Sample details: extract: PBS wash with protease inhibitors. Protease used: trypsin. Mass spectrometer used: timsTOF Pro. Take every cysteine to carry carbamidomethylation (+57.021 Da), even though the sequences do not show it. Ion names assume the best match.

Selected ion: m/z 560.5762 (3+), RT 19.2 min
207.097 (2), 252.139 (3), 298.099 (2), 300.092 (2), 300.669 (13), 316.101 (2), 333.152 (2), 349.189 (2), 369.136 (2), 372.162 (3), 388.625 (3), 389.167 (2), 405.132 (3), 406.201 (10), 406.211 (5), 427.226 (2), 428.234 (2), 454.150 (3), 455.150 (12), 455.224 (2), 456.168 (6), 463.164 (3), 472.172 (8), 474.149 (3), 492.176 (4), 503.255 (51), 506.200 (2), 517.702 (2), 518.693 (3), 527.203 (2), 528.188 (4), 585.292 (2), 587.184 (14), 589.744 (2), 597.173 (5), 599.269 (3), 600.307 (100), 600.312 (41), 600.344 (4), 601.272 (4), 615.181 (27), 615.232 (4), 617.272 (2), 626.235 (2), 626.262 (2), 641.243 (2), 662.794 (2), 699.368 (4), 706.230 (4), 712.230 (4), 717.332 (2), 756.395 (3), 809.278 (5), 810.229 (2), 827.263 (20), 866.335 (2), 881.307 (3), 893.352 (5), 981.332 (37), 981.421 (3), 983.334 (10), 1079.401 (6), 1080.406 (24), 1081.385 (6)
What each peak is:
349.189	y3
406.201	y4
503.255	y5
600.312	y6
699.368	y7
756.395	y8
427.226	y9 2+
455.150	b4
615.181	b5
712.230	b6
827.263	b7
981.332	b9
1080.406	b10
597.173	b5-H2O
405.132	b7-H2O 2+
587.184	a5
Sequences that fit: {"DSDHCPDPGVPPGSSR": "99%"}
Chemical formula: C67H102N22O27S; Calculated mass: 1678.7005 Da; Matched intensity: 50%; Bond coverage: 10 of 15; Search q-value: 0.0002; Neutral mass: 1678.707 Da